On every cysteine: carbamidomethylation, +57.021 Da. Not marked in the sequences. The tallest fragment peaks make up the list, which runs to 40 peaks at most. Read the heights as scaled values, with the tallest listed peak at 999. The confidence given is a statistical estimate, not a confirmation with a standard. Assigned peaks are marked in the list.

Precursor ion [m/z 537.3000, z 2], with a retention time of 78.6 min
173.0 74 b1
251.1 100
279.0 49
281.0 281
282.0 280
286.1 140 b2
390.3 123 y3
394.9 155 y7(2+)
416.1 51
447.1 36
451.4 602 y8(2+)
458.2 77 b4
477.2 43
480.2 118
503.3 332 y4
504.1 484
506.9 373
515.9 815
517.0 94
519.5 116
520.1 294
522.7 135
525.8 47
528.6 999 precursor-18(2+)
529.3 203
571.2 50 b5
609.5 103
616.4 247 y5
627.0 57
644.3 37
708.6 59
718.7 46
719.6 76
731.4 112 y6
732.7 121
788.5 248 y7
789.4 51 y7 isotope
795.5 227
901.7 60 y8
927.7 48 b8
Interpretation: [+43.0058]-ELGDIISRK
How sure: 90%
Share of listed intensity explained: 44% | Cleavages seen: 7 of 8 | Source protein: Ribosome-binding factor A (rbfA, P32731) | Location: 15-23

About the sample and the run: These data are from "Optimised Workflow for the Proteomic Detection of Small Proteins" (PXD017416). Sample organism: Bacillus subtilis subsp. subtilis str. 168. Sample details: strain: 168 trp+; material: cells; extract: Lys-C digest; method: LTQ Orbitrap Elite, CID. Fragmentation | CID. Fragment m/z values are accurate only to about 0.5.